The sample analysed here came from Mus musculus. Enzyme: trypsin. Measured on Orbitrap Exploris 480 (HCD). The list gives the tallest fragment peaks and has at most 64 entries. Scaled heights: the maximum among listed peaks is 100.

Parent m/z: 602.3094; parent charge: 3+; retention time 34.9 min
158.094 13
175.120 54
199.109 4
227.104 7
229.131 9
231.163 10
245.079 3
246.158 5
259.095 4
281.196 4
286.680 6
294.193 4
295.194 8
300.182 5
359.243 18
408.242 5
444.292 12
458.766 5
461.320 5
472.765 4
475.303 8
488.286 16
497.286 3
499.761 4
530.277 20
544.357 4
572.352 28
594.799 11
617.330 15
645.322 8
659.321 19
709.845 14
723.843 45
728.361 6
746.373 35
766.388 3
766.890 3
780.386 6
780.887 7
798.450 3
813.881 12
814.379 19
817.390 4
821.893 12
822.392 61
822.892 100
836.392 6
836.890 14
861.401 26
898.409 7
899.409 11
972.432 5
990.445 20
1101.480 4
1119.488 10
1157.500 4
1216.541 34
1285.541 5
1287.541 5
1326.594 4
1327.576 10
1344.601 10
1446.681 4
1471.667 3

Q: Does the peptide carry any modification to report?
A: Yes. Modification entry: a TMTpro tag on the N-terminus.

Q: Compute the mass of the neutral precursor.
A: (m/z − 1.00728) × 3 = 1803.906 Da.

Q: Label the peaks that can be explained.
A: 175.120 is y1 | 723.843 is b9++ | 746.373 is y6 | 1216.541 is y10 | 572.352 is b2-NH3 | 861.401 is y7 | 530.277 is b6++ | 990.445 is y8 | 659.321 is b8++ | 359.243 is y3 | 488.286 is y4 | 617.330 is y5 | 158.094 is y1-NH3 | 594.799 is b7++ | 1327.576 is y11-NH3 | 1119.488 is y9 | 1344.601 is y11 | 231.163 is b1++ | 229.131 is y2-NH3 | 295.194 is b2++ | 227.104 is internal-PE | 780.887 is b10++ isotope | 286.680 is b2-NH3++ | 780.386 is b10++ | 728.361 is y6-H2O | 246.158 is y2 | 972.432 is y8-H2O | 461.320 is b1 | 408.242 is b4++ | 199.109 is internal-PE-CO | 472.765 is b5++ | 1446.681 is b9 | 1101.480 is y9-H2O | 259.095 is internal-EE | 1326.594 is y11-H2O | 798.450 is b4-NH3 | 245.079 is internal-ED

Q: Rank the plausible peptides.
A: (+304.21)-RQPEEDEEELAR
Est. probability: 0.99

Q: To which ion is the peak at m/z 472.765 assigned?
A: The peak at m/z 472.765 belongs to b5++, i.e. the first 5 residues (RQPEE), charge 2+.